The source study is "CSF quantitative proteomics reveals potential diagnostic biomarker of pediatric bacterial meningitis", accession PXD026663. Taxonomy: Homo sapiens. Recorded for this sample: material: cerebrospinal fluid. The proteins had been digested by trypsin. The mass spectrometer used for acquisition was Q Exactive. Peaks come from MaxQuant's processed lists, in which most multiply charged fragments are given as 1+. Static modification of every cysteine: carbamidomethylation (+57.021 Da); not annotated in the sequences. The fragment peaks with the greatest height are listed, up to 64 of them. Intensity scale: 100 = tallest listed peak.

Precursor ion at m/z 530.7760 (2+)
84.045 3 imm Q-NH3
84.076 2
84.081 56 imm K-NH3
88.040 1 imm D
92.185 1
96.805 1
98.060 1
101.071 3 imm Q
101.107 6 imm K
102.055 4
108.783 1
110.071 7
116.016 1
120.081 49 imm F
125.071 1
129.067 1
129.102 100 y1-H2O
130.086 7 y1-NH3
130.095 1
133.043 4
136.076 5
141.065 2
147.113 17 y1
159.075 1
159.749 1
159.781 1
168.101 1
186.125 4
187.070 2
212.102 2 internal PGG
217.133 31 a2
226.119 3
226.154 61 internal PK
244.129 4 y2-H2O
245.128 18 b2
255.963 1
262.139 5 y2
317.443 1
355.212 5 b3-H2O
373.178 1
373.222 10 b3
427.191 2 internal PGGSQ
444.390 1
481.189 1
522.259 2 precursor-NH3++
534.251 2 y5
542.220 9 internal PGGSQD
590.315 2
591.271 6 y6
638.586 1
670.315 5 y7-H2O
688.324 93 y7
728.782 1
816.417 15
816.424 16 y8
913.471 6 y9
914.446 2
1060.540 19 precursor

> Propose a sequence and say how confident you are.
FPKPGGSQDK
Estimated confidence: confident, 99%

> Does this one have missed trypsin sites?
Missed sites: 0.

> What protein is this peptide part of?
Secretogranin-3 (SCG3, Q8WXD2), residues 20 to 29.

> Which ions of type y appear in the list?
y1, y2, y5, y6, y7, y8 and y9.